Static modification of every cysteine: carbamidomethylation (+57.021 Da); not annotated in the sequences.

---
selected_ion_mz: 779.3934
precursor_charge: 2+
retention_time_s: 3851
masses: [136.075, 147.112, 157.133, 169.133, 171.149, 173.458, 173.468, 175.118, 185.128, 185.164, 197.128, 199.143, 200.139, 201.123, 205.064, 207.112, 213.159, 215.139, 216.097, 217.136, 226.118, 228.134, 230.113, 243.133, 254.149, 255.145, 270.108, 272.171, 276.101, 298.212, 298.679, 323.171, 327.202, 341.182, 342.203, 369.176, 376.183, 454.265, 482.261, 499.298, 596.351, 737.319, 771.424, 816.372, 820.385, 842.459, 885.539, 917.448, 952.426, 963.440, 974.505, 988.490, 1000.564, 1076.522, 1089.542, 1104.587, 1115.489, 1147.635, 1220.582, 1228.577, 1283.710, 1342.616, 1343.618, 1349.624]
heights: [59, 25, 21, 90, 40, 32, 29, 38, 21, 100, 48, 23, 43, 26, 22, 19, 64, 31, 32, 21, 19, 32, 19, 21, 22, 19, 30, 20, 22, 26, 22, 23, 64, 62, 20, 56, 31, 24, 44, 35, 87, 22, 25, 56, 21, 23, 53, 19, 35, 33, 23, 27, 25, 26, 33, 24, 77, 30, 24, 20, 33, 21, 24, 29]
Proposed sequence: DGPVIIFPDDIKDN
ID confidence: low
Competing matches: DGPVIIFPDDLKDN (low)
Observed mass: 1556.772 Da
Peak identities (top candidate):
y3: 376.183
y7: 816.372
y8: 963.440
y9: 1076.522
b3: 270.108
b4: 369.176
b5: 482.261
a4: 341.182
a5: 454.265

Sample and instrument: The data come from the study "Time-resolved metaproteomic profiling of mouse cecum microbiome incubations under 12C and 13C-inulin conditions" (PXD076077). Proteins were proteolysed with trypsin. Fragmentation was carried out by HCD, with Orbitrap Fusion as the instrument.